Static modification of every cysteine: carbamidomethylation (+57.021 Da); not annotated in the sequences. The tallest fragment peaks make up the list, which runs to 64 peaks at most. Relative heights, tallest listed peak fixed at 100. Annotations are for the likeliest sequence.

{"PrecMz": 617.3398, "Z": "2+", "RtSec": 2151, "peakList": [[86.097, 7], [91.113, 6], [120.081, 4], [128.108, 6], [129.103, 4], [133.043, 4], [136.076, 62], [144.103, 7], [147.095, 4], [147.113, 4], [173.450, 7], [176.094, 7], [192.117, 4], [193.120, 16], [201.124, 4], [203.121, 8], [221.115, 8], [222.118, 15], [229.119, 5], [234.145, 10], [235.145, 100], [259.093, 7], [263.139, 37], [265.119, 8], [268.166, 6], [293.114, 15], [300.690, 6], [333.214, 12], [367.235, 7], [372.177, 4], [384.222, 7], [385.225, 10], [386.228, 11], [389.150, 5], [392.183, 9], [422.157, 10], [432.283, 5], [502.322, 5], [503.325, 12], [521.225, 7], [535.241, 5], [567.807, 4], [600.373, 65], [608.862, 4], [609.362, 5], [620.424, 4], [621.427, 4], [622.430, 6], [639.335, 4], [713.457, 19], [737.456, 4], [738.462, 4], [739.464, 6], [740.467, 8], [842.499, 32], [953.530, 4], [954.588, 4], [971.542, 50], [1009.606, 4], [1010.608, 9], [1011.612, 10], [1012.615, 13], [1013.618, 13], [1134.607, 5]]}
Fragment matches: nothing assigned
Best candidate: no confident match
Observed mass: 1232.665 Da

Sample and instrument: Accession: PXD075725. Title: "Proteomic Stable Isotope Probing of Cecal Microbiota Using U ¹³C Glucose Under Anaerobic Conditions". Sample conditions: organism: mouse cecal microbiota; treatment: 100% U-13C glucose labelling; medium: deoxygenated M9 medium with 0.3 g/L sodium thioglycolate; setting: anaerobic incubation. For digestion, trypsin was used. These are HCD spectra acquired on Orbitrap Fusion Lumos.